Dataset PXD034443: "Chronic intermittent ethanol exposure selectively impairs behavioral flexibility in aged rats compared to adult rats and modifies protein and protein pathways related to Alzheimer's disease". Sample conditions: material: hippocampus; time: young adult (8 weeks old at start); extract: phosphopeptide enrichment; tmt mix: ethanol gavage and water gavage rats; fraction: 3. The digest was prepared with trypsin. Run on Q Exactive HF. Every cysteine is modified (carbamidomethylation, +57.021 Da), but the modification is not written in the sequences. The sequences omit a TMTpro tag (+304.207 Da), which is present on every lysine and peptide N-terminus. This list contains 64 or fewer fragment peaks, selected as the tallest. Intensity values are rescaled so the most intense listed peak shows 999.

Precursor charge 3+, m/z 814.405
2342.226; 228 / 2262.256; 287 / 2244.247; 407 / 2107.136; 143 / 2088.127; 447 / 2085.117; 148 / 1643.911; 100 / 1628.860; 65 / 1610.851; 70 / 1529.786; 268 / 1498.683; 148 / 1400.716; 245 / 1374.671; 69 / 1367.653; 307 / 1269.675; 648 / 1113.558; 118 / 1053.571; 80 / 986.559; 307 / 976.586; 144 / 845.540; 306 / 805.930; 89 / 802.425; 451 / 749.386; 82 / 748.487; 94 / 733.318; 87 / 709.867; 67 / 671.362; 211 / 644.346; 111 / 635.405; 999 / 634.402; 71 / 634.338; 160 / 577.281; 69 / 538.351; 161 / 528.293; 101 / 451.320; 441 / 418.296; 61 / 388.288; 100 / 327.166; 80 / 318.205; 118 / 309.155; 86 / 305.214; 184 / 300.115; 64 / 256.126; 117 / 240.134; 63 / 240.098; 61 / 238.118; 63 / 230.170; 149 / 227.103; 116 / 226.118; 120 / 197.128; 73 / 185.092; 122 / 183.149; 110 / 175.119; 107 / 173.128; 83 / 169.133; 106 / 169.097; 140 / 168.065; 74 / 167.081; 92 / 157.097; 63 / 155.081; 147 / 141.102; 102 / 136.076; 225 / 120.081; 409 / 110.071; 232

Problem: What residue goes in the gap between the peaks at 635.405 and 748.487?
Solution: Gap of 113.082 observed, consistent with residue mass 113.084 for leucine or isoleucine (L/I).

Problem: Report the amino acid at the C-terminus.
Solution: K, that is, lysine.

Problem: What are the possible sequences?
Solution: S(+79.97)LDRLDS(+79.97)VDMPLPSK (confidence 95%)

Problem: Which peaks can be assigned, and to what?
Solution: 305.214 cleaved tag | 318.205 y3++ | 451.320 y1 | 538.351 y2 | 577.281 b7-H3PO4++ | 635.405 y3 | 733.318 b9++ | 748.487 y4 | 845.540 y5 | 976.586 y6 | 986.559 b6-H3PO4 | 1367.653 b9-H3PO4 | 1498.683 b10-H3PO4 | 1643.911 y12-H3PO4

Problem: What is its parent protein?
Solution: Disks large-associated protein 4 (Dlgap4, P97839), residues 415 to 429.

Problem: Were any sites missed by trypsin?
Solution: 1, located after R4.

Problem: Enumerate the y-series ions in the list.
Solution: y1, y2, y3, y4, y5 and y6.

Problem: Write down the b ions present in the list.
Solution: b9.